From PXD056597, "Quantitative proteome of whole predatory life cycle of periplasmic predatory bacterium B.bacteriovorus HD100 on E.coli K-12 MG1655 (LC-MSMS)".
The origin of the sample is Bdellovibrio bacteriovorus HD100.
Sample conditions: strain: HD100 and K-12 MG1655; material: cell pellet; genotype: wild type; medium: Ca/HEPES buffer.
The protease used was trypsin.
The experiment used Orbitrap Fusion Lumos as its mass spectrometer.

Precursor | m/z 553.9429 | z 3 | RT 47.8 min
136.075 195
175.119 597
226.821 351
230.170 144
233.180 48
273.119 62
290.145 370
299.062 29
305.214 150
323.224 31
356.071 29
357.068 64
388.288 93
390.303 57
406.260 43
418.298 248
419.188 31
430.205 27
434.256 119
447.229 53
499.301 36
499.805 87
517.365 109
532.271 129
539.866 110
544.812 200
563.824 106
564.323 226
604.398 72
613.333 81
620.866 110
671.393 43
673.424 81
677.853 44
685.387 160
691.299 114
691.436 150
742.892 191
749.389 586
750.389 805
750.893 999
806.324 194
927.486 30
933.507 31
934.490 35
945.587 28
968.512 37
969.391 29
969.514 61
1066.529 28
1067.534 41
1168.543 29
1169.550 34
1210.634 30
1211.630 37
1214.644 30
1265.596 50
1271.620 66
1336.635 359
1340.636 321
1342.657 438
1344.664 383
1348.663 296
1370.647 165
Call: [TMTpro]-IVSSYDDENTGR (very strong, 99%)
PTMs: a TMTpro tag on the N-terminus; Formula: C63[13C]7H111N17[15N]2O27; Monoisotopic mass: 1658.8072 Da; Share of listed intensity explained: 22%; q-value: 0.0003; Source protein: Uncharacterized protein (Bd0675, Q6MQ12); Protein positions: 87-98; Species: Bdellovibrio bacteriovorus; Measured neutral mass: 1658.807 Da
Labelled peaks: 136.075 -> immonium Y, 175.119 -> y1+, 273.119 -> internal NTG, 305.214 -> tag ion, 390.303 -> a1+, 418.298 -> b1+, 430.205 -> y4-NH3+, 447.229 -> y4+, 517.365 -> b2+, 604.398 -> b3+, 673.424 -> b4-H2O+, 691.299 -> y6+, 691.436 -> b4+, 806.324 -> y7+, 969.391 -> y8+, 969.514 -> b6+, 1066.529 -> b7-H2O+